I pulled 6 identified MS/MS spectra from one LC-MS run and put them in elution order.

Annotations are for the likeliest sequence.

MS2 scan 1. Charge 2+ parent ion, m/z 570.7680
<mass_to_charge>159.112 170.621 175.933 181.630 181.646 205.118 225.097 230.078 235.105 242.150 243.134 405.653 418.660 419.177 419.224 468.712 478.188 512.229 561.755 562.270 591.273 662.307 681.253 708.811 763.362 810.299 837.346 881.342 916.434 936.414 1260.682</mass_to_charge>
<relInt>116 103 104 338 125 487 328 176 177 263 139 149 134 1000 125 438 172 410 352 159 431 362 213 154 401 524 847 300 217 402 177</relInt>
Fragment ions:
205.12: y2 +SV
916.43: y8
225.10: b2 +SH
837.35: b7
419.18: b7^2+
936.41: b8 +V
468.71: b8^2+
512.23: b9^2+ +S
561.76: precursor-H2O^2+
Ranked matches: {"SHERPDDVSV": "90%"}
Modified residues: none; Cleavages seen: 4 of 9

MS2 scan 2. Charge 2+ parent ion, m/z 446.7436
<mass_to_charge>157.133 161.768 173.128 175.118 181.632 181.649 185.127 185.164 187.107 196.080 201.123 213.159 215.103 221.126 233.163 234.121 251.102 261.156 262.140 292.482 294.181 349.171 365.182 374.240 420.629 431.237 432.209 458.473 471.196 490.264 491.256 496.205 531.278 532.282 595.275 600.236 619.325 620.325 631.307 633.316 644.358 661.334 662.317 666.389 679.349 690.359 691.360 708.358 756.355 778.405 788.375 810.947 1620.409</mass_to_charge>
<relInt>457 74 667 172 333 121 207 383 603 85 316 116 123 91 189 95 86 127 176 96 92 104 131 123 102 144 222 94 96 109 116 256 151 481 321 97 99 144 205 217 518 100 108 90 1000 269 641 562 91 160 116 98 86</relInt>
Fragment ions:
262.14: y2 +DK
349.17: y3 +S
496.21: y4 +M(+15.99)
595.28: y5 +V
708.36: y6 +L
185.13: b2 +AL
432.21: y4-CH4SO
531.28: y5-CH4SO
644.36: y6-CH4SO
157.13: a2
Ranked matches: {"ALLVM(+15.99)SDK": "99%"}
Modified residues: oxidation on M5; Cleavages seen: 5 of 7

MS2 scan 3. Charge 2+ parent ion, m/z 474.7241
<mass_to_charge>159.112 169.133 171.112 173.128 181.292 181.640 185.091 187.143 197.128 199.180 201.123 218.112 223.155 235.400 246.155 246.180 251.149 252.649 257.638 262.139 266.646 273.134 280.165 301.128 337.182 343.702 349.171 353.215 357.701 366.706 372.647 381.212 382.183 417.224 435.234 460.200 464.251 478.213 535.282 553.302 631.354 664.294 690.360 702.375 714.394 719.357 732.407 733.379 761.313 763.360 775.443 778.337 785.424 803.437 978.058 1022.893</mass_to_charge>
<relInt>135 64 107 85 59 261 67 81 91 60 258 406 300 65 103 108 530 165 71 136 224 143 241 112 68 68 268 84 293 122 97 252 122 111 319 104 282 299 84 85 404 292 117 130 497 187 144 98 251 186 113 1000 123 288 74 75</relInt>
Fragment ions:
262.14: y2 +DK
349.17: y3 +S
478.21: y4 +E
664.29: y5 +W
778.34: y6 +N
171.11: b2 +GI
460.20: y4-H2O
761.31: y6-NH3
Ranked matches: {"GINWESDK": "99%"}
Modified residues: none; Cleavages seen: 5 of 7

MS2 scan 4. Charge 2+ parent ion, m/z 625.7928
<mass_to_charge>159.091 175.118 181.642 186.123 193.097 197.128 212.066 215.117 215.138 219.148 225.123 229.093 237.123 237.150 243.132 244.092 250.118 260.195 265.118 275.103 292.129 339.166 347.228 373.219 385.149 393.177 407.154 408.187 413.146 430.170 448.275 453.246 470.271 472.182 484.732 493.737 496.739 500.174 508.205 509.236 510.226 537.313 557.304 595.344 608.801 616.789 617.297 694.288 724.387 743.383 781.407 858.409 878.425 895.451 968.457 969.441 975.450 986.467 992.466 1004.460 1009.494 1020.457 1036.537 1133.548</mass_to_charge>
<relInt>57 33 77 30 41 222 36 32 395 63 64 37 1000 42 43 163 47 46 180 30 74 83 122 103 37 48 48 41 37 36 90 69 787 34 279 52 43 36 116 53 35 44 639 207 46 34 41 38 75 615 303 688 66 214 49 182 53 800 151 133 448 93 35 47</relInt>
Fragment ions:
175.12: y1 +R
373.22: y3 +PT
470.27: y4 +P
557.30: y5 +S
743.38: y6 +W
858.41: y7 +D
986.47: y8 +Q
493.74: y8^2+
265.12: b2 +TY
393.18: b3 +Q
508.21: b4 +D
694.29: b5 +W
453.25: y4-NH3
968.46: y8-H2O
969.44: y8-NH3
484.73: y8-H2O^2+
237.12: a2
616.79: precursor-H2O^2+
244.09: int. QD
292.13: int. YQ
407.15: int. YQD
430.17: int. QDW
159.09: immonium W
Ranked matches: {"TYQDWSPPTR": "99%"}
Modified residues: none; Cleavages seen: 7 of 9
Looks chimeric with: EINNGEFTSIK (2+, m/z 626.31): b2 243.13, y2 260.20, y3 347.23, y4 448.28, y5 595.34, y6 724.39, y7 781.41, y8 895.45, y9 1009.49

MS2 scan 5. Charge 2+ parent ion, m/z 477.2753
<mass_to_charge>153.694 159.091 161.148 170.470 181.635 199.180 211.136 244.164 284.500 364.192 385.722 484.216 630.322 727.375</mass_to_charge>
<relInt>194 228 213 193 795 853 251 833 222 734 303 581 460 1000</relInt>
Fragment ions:
244.16: y2 +PK
630.32: y5 +AWE
727.38: y6 +P
364.19: y6^2+
199.18: a2
484.22: int. PAWE
159.09: immonium W
Ranked matches: {"LLPAWEPK": "90%"}
Modified residues: none; Cleavages seen: 3 of 7

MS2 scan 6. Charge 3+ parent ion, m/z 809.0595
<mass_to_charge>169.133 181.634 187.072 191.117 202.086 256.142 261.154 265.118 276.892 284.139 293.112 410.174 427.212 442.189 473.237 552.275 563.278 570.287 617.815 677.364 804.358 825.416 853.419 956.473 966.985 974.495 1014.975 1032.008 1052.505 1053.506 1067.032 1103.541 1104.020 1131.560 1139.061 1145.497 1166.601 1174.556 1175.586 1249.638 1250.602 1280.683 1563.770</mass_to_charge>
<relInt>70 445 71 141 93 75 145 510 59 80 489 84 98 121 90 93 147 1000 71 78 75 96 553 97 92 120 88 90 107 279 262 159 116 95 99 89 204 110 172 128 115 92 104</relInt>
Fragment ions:
261.15: y3 +GGK
473.24: y5 +PD
570.29: y6 +P
853.42: y8 +PW
427.21: y8^2+
1166.60: y11 +LSL
974.50: y18^2+
1067.03: y20^2+ +AN
1131.56: y21^2+ +E
293.11: b2 +YE
552.28: y6-H2O
265.12: a2
256.14: int. PW-CO
284.14: int. PW
Ranked matches: {"YEANSSLEDHILSLPWPPDGGK": "90%"}
Modified residues: none; Cleavages seen: 8 of 21

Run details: The sample under study is from Saccharomyces cerevisiae. The study asks which proteins, especially retromer cargoes, accumulate in the vacuole when the retromer subunit Vps35 is missing. Vacuoles were isolated from wild-type and vps35 deletion budding yeast grown to stationary phase and compared by label-free proteomics. Recorded for this sample: strain: BY4741; material: isolated vacuoles; genotype: wild type; time: stationary phase. The protein sample was treated with trypsin for digestion. Spectra from Orbitrap Eclipse, fragmentation method HCD.